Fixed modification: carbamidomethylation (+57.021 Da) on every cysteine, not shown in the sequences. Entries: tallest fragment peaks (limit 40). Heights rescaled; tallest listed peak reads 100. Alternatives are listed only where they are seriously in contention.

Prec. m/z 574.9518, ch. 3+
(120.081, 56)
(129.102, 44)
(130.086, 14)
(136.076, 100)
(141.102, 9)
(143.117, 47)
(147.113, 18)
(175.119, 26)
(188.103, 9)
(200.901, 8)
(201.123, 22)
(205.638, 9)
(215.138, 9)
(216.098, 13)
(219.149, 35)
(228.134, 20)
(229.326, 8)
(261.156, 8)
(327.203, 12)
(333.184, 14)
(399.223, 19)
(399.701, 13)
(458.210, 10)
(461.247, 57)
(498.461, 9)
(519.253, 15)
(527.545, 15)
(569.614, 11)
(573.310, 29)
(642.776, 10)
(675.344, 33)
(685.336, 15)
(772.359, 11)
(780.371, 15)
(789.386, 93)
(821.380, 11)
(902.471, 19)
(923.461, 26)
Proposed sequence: NTNQYTVLNVDQASR - confident, 99%
Modified residues: none | Formula: C71H115N23O27 | Calculated mass: 1721.8333 Da | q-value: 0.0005 | Observed mass: 1721.834 Da
Matched peaks: 175.119 y1, 461.247 y4, 675.344 y6, 789.386 y7, 902.471 y8, 216.098 b2, 821.380 b7, 772.359 y7-NH3, 188.103 a2, 201.123 int(TV), 228.134 int(LN), 327.203 int(VLN), 136.076 immonium Y

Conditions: The sample under study is from Flavobacterium johnsoniae. Conditions of this sample: strain: CJ1827 (streptomycin-resistant derivative of ATCC 17061); material: cell lysate; medium: Casitone Yeast Extract (CYE); extract: anti-GFP co-immunoprecipitation after DSSO cross-linking. Proteins were subjected to digestion with trypsin. The mass spectrometer was Q Exactive Plus. Multiply charged fragments may be listed at their singly charged m/z, since the data were charge-deconvoluted.